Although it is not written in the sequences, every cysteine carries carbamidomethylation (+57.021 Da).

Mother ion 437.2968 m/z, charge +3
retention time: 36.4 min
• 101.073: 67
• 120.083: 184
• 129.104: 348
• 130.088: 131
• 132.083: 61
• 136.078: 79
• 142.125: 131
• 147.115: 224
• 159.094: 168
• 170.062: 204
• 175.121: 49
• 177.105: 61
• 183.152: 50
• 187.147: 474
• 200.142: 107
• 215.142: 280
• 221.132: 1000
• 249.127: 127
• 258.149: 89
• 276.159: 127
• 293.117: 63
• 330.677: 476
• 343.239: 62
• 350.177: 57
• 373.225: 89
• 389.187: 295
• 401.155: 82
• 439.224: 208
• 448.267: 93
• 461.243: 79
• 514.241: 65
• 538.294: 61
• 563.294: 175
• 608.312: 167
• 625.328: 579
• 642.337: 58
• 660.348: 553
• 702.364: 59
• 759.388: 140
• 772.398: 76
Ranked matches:
  KVTIVANLKPVK (0.60)
Observed mass: 1308.869 Da
Peak assignments: 130.088 -> y1-17 | 147.115 -> y1 | 343.239 -> y3

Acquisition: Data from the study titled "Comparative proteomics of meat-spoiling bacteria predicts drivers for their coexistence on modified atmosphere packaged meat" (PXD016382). Conditions of this sample: material: bacterial cells; medium: meat simulation medium; time: exponential growth phase. The sample was digested using trypsin. Fragmentation by HCD; spectra measured on Q Exactive HF-X.